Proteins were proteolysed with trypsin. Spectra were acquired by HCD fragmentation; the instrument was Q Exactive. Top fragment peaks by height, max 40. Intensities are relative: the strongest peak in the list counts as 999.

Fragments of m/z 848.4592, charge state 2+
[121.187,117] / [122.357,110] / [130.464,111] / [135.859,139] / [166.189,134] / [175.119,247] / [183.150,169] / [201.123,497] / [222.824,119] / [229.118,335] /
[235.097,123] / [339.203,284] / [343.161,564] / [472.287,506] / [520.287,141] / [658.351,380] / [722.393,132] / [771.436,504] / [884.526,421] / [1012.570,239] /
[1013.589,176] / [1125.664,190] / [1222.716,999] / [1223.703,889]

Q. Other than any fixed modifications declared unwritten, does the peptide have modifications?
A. No modification to report.

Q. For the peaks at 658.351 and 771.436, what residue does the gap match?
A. Taking the difference yields 113.085, in agreement with leucine or isoleucine (L/I), residue mass 113.084.

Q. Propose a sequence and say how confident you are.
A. DLNMPIQIIGEPTVR (99%)

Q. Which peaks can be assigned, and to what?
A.
175.119  y1
201.123  a2
229.118  b2
339.203  int PIQ
343.161  b3
472.287  y4
658.351  y6
771.436  y7
884.526  y8
1012.570  y9
1125.664  y10
1222.716  y11

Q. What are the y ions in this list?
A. y1, y4, y6, y7, y8, y9, y10 and y11.

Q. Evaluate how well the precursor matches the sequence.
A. The calculated value is m/z 848.4585, and the resulting error is +0.8 ppm.

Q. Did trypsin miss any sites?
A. No, none.

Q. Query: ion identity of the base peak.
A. mz=1222.716; ion=y11; description=the last 11 residues (PIQIIGEPTVR), charge 1+